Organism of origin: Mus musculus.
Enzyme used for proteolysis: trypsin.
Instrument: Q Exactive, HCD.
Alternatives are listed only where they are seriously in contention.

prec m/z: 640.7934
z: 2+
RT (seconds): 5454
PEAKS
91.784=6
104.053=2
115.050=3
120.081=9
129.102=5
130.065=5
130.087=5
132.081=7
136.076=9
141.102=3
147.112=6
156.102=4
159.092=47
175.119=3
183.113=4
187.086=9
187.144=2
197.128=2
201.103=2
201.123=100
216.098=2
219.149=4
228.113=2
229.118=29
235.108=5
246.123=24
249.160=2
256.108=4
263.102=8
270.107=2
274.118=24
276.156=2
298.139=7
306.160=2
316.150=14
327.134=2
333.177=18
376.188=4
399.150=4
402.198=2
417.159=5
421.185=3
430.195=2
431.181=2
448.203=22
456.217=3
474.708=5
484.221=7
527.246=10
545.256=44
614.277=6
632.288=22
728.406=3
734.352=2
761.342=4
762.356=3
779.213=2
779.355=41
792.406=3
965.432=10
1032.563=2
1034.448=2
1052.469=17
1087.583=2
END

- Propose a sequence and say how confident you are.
  DISWFSPN[+0.9840]GEK
Est. probability: 0.99

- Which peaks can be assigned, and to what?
  147.11: y1 | 276.16: y2 | 333.18: y3 | 448.20: y4 | 545.26: y5 | 632.29: y6 | 779.36: y7 | 965.43: y8 | 1052.47: y9 | 229.12: b2 | 316.15: b3 | 129.10: y1-H2O | 130.09: y1-NH3 | 430.20: y4-H2O | 431.18: y4-NH3 | 527.25: y5-H2O | 614.28: y6-H2O | 761.34: y7-H2O | 474.71: y8-NH3^2+ | 1034.45: y9-H2O | 298.14: b3-H2O | 484.22: b4-H2O | 201.12: a2 | 235.11: FS internal | 246.12: SW-CO internal | 256.11: SW-H2O internal | 270.11: PN[+0.9840]G internal | 274.12: SW internal | 399.15: PN[+0.9840]GE internal | 421.19: SWF internal | 120.08: imm F | 159.09: imm W

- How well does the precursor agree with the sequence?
  The m/z calculates to 640.7933, so the error is +0.1 ppm.